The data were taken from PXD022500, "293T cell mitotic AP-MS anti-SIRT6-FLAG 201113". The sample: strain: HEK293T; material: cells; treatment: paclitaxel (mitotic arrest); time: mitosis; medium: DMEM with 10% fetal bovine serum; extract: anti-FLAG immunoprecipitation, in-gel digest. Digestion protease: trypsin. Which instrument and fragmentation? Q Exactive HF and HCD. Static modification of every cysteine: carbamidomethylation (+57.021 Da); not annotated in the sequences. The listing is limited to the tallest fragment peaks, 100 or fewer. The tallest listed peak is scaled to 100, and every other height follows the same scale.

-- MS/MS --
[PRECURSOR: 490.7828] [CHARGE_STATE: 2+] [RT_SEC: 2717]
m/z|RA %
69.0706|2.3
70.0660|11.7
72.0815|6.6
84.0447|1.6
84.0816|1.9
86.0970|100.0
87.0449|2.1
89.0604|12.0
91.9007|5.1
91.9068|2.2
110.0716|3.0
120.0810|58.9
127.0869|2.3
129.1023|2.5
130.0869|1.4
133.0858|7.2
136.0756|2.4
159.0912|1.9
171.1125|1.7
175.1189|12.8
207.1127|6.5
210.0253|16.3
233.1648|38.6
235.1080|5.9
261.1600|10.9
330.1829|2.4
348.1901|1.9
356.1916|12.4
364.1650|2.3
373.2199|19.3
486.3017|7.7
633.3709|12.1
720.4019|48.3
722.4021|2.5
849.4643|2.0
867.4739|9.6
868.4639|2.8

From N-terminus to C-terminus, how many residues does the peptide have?
It contains 8 residues.

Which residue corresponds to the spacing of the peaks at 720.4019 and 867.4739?
The gap is 147.0720, which matches phenylalanine (F), residue mass 147.0684.

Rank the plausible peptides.
IFSFLPTR
Confidence: near certain, 99%

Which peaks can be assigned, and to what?
* 70.0660 = immonium P
* 86.0970 = immonium L/I
* 120.0810 = immonium F
* 175.1189 = y(1)
* 207.1127 = int. FS-CO
* 233.1648 = a(2)
* 235.1080 = int. FS
* 261.1600 = b(2)
* 330.1829 = b(3)-H2O
* 348.1901 = b(3)
* 356.1916 = y(3)-NH3
* 373.2199 = y(3)
* 486.3017 = y(4)
* 633.3709 = y(5)
* 720.4019 = y(6)
* 849.4643 = y(7)-H2O
* 867.4739 = y(7)

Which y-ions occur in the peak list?
y1, y3, y4, y5, y6 and y7.

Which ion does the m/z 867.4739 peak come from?
It is y(7) at m/z 867.4739: the last 7 residues (FSFLPTR), charge 1+.